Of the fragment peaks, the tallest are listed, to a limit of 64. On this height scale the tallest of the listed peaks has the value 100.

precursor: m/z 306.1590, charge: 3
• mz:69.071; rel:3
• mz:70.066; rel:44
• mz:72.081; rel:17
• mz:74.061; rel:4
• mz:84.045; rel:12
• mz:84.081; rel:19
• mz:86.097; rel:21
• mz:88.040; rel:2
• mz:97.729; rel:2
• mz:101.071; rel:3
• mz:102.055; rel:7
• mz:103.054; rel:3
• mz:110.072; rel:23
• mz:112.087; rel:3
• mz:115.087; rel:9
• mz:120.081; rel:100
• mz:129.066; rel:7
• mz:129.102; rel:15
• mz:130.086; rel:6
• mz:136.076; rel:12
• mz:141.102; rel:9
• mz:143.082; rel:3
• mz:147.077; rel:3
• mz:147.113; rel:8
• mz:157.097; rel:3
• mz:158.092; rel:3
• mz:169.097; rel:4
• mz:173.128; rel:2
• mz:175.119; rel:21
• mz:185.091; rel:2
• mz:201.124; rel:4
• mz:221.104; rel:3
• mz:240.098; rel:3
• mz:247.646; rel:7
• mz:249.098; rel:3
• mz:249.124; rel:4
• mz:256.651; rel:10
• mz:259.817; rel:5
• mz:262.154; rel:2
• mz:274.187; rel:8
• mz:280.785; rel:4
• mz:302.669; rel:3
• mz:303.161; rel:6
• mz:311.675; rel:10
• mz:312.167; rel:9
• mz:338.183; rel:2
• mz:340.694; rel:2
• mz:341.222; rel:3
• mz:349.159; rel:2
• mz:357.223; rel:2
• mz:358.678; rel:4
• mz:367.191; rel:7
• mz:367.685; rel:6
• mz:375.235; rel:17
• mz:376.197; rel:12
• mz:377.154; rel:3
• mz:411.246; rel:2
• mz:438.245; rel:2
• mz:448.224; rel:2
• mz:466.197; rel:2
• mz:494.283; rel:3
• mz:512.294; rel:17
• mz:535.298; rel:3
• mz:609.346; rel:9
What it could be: {"FEQHTVR": "very likely, 95%"}
Modifications: none | Molecular formula: C40H61N13O12 | Precursor error: -1.2 ppm | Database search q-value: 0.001 | Protein: Mitofusin-2 (Mfn2, Q80U63) | Location: 358-364 | Precursor neutral mass: 915.455 Da | Order taken from the database: F1-Q3
Matched peaks: {"y1": 175.119, "y2": 274.187, "y3": 375.235, "y4": 512.294, "y4 2+": 256.651, "y1-NH3": 158.092, "y3-H2O": 357.223, "y4-H2O": 494.283, "y4-H2O 2+": 247.646, "y5-H2O 2+": 311.675, "y5-NH3 2+": 312.167, "y6-H2O 2+": 376.197, "a2": 249.124, "internal-TV-CO": 173.128, "internal-TV": 201.124, "internal-HTV": 338.183, "imm(V)": 72.081, "imm(T)": 74.061, "imm(E-H2O)": 84.045, "imm(Q)": 101.071, "imm(E)": 102.055, "imm(H)": 110.072, "imm(R-NH3)": 112.087, "imm(F)": 120.081}

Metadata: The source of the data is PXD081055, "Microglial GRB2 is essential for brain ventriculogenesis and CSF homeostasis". Sample organism: Mus musculus. Recorded for this sample: material: whole brain; genotype: wild type (Grb2 fl/fl control). The protease here was trypsin. Fragmentation by HCD; spectra measured on Q Exactive Plus.